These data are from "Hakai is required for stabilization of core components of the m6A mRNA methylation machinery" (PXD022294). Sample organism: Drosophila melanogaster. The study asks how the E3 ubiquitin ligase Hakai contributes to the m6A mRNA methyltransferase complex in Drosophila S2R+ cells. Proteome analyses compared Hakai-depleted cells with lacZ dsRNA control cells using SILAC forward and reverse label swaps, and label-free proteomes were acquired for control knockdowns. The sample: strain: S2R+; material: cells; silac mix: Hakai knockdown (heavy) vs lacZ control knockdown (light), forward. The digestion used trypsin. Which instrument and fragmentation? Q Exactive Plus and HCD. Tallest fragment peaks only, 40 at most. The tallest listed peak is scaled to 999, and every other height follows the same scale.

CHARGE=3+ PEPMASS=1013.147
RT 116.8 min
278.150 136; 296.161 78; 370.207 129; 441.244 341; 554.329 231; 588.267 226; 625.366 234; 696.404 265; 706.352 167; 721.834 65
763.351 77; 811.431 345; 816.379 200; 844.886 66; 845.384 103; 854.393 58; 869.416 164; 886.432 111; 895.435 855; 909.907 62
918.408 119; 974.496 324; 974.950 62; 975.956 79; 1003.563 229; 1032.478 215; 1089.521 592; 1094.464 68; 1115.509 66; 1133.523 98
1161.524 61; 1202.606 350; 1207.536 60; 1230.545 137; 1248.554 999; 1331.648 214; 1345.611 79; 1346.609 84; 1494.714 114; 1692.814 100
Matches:
1) SPAAEHIYYTDPPTYELDYDAAIANAR[+10.0083] 0.99
Calculated monoisotopic mass: 3036.4017 Da; Share of listed intensity explained: 90%; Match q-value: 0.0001; Protein match: Rab proteins geranylgeranyltransferase component A (Rep, Q9V8W3); Taxon: Drosophila melanogaster; Neutral mass: 3036.419 Da; Residues the ladder does not order: S1-I7, N25-R27
Peak annotations: 278.150 internal-PPT-H2O; 296.161 internal-PPT; 370.207 y3; 441.244 y4; 554.329 y5; 588.267 internal-PPTYE; 625.366 y6; 696.404 y7; 706.352 b7; 721.834 b13(2+); 763.351 b14-H2O(2+); 811.431 y8; 844.886 b15-H2O(2+); 845.384 b15-H2O(2+) isotope; 869.416 b8; 886.432 y16-H2O(2+); 895.435 y16(2+); 918.408 b16(2+); 974.496 y9; 974.950 b17(2+); 1032.478 b9; 1089.521 y10; 1115.509 b10-H2O; 1133.523 b10; 1202.606 y11; 1230.545 b11-H2O; 1248.554 b11; 1331.648 y12; 1345.611 b12; 1346.609 b12 isotope; 1494.714 y13; 1692.814 y15